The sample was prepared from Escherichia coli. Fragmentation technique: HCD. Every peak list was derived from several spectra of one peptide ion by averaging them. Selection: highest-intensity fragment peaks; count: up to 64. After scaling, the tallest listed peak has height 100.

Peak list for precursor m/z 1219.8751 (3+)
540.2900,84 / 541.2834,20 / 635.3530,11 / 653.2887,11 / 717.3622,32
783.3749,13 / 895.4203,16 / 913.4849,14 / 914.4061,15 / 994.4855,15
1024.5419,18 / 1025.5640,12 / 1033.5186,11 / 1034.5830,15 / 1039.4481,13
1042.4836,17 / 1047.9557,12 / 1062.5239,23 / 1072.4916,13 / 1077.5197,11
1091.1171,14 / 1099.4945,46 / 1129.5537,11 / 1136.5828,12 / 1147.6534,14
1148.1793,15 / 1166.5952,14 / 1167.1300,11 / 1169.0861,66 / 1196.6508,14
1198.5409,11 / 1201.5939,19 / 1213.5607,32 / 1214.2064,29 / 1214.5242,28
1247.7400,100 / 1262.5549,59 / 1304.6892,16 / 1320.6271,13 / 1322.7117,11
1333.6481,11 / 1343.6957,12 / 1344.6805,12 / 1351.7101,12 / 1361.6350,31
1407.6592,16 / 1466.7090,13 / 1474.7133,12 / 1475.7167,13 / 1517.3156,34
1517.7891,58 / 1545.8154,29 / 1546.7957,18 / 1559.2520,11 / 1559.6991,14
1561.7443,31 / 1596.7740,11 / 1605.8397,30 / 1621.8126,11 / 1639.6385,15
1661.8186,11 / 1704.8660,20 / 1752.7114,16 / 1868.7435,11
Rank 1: EGN[+0.9840]DFYHEMTDSN[+0.9840]VIDKVSLVYGQMNEPPGNR, 0.90
Chemical formula: C156H233N41O57S2 | Theoretical neutral mass: 3656.6035 Da | Protein: ATP synthase subunit beta (atpD, P0ABB4) | Order not shown by the fragments: E1-V18, N26-E27, P28-R32
Assignments: {"540.2900": "y5", "783.3749": "y7", "914.4061": "y8", "1042.4836": "y9", "1099.4945": "y10", "1198.5409": "b21++", "1214.2064": "precursor-NH3+++", "1214.5242": "precursor-NH3+++ 13C", "1262.5549": "y11", "1361.6350": "y12", "1474.7133": "y13", "1475.7167": "y13 13C", "1559.6991": "b27++", "1561.7443": "y14"}